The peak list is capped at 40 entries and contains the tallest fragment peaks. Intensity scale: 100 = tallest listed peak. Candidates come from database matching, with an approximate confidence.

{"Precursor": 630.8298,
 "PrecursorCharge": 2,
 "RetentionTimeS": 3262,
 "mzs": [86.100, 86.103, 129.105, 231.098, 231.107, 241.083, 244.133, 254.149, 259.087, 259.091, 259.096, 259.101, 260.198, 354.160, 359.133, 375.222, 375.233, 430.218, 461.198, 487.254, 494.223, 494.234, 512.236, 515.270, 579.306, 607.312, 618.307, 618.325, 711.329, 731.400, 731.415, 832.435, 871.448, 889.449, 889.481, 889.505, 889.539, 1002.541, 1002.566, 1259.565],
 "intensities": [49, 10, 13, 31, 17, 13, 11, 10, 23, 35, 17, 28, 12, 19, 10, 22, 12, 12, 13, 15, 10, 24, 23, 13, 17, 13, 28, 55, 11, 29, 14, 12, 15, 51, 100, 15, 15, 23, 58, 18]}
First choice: EEIGTLGWDKL (0.99)
PTMs: none; Theoretical neutral mass: 1259.6398 Da; Precursor mass error: +4.2 ppm; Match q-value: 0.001; Measured neutral mass: 1259.645 Da; Order not fixed by the main ion series: G4-T5, G7-W8, K10-L11
Annotation: 231.098 a2, 241.083 b2-18, 259.091 b2, 260.198 y2, 354.160 b3-18, 375.222 y3, 512.236 b5-18, 618.325 y5, 731.415 y6, 889.481 y8, 1002.566 y9

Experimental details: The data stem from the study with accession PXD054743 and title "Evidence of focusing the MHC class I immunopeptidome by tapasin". The sample material stems from Homo sapiens. The study asks whether the peptide-editing chaperone tapasin focuses the MHC class I peptide repertoire toward high-affinity ligands. MHC class I peptides were eluted from 721.220 cells engineered to express tapasin and one of three closely related allomorphs: HLA-B*44:02 (tapasin dependent), HLA-B*44:05 (tapasin independent) or HLA-B*44:05 W147A (tapasin dependent). The peptides of each line were fractionated into pools and analysed by mass spectrometry. Sample details: strain: LCL 721.220; material: B-lymphoblast cell line; genotype: HLA-B*44:05 with tapasin; extract: MHC class I immunoaffinity purified peptides, acid eluted; fraction: 6. Was there a digestion step? No, the peptides were measured without protease treatment. Instrument = TripleTOF 5600.